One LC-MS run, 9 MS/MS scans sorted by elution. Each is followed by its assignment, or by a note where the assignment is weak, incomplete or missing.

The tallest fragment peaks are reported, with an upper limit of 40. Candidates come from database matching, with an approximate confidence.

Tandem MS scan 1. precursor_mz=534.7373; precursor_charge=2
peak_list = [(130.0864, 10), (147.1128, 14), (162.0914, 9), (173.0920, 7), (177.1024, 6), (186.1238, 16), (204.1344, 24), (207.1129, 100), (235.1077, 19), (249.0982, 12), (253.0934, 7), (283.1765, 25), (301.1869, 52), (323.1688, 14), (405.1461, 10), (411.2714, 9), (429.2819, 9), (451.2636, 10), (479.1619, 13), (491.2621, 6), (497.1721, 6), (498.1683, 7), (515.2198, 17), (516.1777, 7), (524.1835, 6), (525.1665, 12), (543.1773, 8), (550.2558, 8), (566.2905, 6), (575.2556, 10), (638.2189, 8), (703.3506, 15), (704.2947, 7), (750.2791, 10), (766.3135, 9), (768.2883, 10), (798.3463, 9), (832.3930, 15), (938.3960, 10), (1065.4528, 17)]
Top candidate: SFEHDKPGK with an aluminium ion in place of three protons (+23.958 Da); the site is not settled, 0.90
Peak identities:
ion	m/z
y1	147.1128
y2	204.1344
y3	301.1869
y4	429.2819
b2	235.1077
b4	525.1665
b6	768.2883
y1-NH3	130.0864
y2-H2O	186.1238
y3-H2O	283.1765
y4-H2O	411.2714
b6-H2O	750.2791
a2	207.1129
a4	497.1721
internal HD	253.0934

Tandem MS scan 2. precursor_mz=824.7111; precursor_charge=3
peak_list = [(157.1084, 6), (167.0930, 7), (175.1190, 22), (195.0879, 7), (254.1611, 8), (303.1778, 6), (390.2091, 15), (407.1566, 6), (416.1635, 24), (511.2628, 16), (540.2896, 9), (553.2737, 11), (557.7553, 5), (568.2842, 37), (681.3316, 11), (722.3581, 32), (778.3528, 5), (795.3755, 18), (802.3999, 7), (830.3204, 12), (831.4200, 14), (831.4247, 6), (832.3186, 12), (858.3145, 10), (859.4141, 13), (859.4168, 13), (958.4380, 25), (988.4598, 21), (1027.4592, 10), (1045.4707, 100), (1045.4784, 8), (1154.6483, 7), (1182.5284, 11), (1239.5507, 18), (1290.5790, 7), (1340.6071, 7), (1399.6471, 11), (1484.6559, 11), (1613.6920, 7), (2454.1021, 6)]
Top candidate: [+57.0215]-RPGAEPGHEGSTGHSYNQYSQR, 0.25 or RPGAE[+57.0215]PGHEGSTGHSYNQYSQR, 0.05
These differ only in where the modification sits.
Peak identities (first sequence):
ion	m/z
y1	175.1190
y2	303.1778
y3	390.2091
y4	553.2737
y5	681.3316
y6	795.3755
y7	958.4380
y8	1045.4707
y9	1182.5284
y10	1239.5507
y11	1340.6071
y13	1484.6559
y14	1613.6920
b5	568.2842
b7	722.3581
b8	859.4168
b9	988.4598
b10	1045.4784
b13	1290.5790
y1-H2O	157.1084
y6-NH3	778.3528
b11-H2O(2+)	557.7553
a5	540.2896
a8	831.4200
internal GH-CO	167.0930
internal GH	195.0879

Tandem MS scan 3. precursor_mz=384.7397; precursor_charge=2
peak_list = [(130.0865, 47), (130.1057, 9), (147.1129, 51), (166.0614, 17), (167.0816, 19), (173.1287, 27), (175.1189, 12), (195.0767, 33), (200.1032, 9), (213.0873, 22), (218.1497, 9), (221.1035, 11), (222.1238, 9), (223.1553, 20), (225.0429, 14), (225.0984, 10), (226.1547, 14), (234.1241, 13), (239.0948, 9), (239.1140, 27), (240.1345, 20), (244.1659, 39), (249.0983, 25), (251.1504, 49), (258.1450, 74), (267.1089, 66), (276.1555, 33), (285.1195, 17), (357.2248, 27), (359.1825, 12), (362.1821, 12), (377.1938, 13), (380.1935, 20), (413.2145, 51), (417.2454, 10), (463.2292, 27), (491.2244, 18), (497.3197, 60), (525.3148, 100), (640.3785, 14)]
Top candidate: SIRPAPK, 0.85
Modifications: none; Backbone bonds with an ion: 3 of 6; Termini: one end was not made by the enzyme; Order not fixed by the main ion series: S1-R3, P4-A5
Peak identities:
ion	m/z
y1	147.1129
y2	244.1659
b3	357.2248
b5	525.3148
y1-NH3	130.0865
y2-H2O	226.1547
a2	173.1287
a5	497.3197

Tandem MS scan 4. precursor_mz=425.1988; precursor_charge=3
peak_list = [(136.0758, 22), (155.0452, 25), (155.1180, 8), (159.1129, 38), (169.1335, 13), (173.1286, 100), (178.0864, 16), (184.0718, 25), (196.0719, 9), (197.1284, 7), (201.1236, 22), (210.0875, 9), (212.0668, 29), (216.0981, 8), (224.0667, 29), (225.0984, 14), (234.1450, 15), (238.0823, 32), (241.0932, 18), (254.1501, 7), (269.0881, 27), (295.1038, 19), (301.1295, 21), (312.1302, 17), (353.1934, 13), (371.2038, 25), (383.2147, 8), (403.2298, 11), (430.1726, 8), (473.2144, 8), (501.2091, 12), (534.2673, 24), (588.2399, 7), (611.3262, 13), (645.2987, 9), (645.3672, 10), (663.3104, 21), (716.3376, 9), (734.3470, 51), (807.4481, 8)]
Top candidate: D[-18.0106]GGGASLAEYHSK, 0.85
Modifications: dehydration on D1; Backbone bonds with an ion: 8 of 12; Order not fixed by the main ion series: D1-G2, A5-L7, S12-K13
Peak identities:
ion	m/z
y2	234.1450
y3	371.2038
y4	534.2673
y5	663.3104
y6	734.3470
b2	155.0452
b3	212.0668
b4	269.0881
y3-H2O	353.1934
y5-H2O	645.2987
y6-H2O	716.3376
a3	184.0718
a4	241.0932
internal GAS	216.0981
internal EYH	430.1726
internal AEYH	501.2091
immonium Y	136.0758

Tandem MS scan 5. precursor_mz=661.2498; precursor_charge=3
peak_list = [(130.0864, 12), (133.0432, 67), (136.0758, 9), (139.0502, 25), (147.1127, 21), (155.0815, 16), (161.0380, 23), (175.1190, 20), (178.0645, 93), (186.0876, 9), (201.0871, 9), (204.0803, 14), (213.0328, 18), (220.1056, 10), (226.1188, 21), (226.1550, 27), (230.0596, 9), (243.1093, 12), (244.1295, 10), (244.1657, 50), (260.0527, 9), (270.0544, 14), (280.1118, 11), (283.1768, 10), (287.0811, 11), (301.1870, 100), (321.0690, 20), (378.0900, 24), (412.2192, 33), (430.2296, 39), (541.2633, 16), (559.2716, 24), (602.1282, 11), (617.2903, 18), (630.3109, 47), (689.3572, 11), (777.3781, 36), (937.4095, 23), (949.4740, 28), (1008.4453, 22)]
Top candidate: C[+57.0215]C[+57.0215]GAEDKEAC[+57.0215]FAEEGPK with an aluminium ion in place of three protons (+23.958 Da); the site is not settled, 0.90
Peak identities:
ion	m/z
y1	147.1127
y2	244.1657
y3	301.1870
y4	430.2296
y5	559.2716
y6	630.3109
y7	777.3781
y8	937.4095
y9	1008.4453
b2	321.0690
b3	378.0900
b5	602.1282
y1-NH3	130.0864
y2-H2O	226.1550
y3-H2O	283.1768
y4-H2O	412.2192
y5-H2O	541.2633
a1	133.0432
internal GP	155.0815
internal EA	201.0871
internal DK	244.1295

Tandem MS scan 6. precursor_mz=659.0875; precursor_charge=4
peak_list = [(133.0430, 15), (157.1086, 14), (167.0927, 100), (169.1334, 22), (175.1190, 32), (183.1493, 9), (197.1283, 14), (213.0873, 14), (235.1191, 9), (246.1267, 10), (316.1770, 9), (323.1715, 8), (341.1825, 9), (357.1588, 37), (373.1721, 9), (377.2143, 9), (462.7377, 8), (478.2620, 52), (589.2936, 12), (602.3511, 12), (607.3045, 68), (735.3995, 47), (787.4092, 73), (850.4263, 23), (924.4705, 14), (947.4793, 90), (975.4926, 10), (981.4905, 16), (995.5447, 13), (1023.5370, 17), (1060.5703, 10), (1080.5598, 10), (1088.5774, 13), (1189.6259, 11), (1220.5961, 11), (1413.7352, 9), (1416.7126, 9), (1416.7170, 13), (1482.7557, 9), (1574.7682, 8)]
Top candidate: RPIAFSDHVH[+57.0215]PVC[+57.0215]LPDKETTTR, 0.70
Peak identities:
ion	m/z
y1	175.1190
y3	377.2143
y4	478.2620
y5	607.3045
y6	735.3995
y7	850.4263
y8	947.4793
y9	1060.5703
y10	1220.5961
y12	1416.7170
b7	787.4092
b8	924.4705
b8(2+)	462.7377
b9	1023.5370
b12	1413.7352
y1-H2O	157.1086
y5-H2O	589.2936
a9	995.5447
internal PV-CO	169.1334
internal PV	197.1283
internal PD	213.0873
internal PDK	341.1825
internal PVC[+57.0215]	357.1588
internal DKE	373.1721
immonium C(cam)	133.0430

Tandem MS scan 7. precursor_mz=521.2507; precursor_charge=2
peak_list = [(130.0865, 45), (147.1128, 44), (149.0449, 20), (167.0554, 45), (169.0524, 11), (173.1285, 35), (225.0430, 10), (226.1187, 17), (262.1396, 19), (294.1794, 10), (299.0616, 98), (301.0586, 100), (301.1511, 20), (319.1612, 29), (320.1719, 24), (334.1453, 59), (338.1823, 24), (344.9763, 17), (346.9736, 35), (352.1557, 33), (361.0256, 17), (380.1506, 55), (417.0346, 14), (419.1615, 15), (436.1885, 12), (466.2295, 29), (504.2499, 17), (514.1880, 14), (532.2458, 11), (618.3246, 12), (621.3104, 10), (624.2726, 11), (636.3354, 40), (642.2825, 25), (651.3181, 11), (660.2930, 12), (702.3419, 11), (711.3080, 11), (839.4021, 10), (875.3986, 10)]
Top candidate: unassigned

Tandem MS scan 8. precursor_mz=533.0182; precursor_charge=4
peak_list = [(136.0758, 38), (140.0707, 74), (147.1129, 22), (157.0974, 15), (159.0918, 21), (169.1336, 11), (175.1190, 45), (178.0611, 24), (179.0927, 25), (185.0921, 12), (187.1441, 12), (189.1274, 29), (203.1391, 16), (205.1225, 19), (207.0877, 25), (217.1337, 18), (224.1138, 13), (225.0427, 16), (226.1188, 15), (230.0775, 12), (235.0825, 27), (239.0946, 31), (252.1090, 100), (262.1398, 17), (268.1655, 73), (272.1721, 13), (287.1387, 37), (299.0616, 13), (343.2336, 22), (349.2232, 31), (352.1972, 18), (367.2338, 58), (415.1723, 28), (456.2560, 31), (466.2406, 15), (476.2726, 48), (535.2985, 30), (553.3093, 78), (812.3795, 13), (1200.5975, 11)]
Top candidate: [+57.0215]-GHYFWMLRPFSPPSPPR, 0.35
Peak identities:
ion	m/z
y1	175.1190
y2	272.1721
y4	456.2560
y5	553.3093
b2	252.1090
b3	415.1723
y3-NH3	352.1972
y5-H2O	535.2985
a2	224.1138
immonium Y	136.0758
immonium W	159.0918

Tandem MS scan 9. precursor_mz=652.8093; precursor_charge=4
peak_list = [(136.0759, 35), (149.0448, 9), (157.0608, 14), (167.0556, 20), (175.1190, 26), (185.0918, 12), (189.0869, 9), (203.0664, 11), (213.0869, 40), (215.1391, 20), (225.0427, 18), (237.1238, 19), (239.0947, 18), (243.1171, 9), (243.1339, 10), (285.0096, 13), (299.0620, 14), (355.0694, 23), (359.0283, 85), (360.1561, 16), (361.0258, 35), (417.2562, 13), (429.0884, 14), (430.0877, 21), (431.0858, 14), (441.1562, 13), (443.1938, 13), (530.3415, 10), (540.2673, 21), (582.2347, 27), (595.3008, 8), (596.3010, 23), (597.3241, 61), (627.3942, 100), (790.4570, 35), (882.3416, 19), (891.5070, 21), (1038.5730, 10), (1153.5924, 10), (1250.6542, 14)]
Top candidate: SDIEIENGFISEPDFTYPLNKR + an aluminium ion in place of three protons (+23.958 Da) (site open), 0.90
Peak identities:
ion	m/z
y1	175.1190
y3	417.2562
y4	530.3415
y5	627.3942
y6	790.4570
y7	891.5070
y8	1038.5730
y9	1153.5924
y10	1250.6542
y15(3+)	595.3008
b2	203.0664
b5	582.2347
b8	882.3416
internal PDF	360.1561
immonium Y	136.0759

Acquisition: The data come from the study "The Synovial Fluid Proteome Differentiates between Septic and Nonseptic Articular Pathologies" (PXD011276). Species of origin: Equus caballus. Sample details: material: synovial fluid; health: osteochondrosis; extract: ProteoMiner low-abundance protein enrichment, on-bead tryptic digest. The digesting enzyme was trypsin. Instrument: Q Exactive.